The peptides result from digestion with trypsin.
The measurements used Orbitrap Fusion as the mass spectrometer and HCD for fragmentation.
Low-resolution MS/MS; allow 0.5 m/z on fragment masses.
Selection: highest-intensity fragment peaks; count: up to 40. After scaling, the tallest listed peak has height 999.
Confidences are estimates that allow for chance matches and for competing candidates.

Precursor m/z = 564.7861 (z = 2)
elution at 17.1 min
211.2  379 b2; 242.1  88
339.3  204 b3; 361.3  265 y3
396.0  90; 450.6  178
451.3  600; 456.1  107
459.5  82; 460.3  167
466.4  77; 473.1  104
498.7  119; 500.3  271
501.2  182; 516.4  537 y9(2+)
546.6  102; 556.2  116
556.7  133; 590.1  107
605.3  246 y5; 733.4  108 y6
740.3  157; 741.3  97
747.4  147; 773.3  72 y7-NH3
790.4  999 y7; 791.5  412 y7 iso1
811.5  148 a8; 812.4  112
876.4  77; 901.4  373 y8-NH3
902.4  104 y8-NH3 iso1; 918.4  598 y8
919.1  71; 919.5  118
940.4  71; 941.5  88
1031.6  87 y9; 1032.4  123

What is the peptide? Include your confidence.
PLQGKEDADR (very strong)

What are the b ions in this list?
b2 and b3.

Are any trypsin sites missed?
Yes, 1: after K5.